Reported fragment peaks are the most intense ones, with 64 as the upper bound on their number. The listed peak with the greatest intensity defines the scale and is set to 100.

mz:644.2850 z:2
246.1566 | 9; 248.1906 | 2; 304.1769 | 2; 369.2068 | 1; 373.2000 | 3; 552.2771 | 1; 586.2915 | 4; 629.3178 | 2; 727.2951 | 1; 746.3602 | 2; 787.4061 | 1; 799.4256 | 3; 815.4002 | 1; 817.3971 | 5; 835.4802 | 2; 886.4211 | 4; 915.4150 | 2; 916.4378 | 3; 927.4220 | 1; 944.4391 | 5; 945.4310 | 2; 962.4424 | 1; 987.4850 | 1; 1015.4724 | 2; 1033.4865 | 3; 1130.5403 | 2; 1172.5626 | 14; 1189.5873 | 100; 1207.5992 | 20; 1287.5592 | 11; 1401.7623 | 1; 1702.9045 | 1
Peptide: RFS[+79.9663]AGQWEAR (firm, 99%)
Formula: C53H79N18O18P | Calculated mass: 1286.5557 Da | Intensity explained: 23% | Backbone bonds with an ion: 5 of 9 | From protein: Ribosomal biogenesis protein LAS1L (LAS1L, Q9Y4W2) | Location: 439-448 | Measured neutral mass: 1286.555 Da
Peak assignments: 246.1566 = y2, 304.1769 = b2, 373.2000 = b3-H3PO4, 629.3178 = b6-H3PO4, 727.2951 = b6, 746.3602 = y6, 815.4002 = b7-H3PO4, 817.3971 = y7, 886.4211 = y8-H3PO4, 944.4391 = b8-H3PO4, 1015.4724 = b9-H3PO4, 1033.4865 = y9-H3PO4, 1287.5592 = p

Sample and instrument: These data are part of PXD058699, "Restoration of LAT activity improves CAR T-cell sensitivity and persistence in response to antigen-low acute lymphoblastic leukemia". The sample analysed here came from Homo sapiens. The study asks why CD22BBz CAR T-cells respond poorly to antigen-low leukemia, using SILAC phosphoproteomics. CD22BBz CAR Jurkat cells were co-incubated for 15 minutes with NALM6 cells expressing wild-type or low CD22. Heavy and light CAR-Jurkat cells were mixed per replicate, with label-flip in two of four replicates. Enzyme: trypsin. Instrument: Q Exactive HF-X. Fragments with a clear isotope pattern were recalculated as singly charged ions.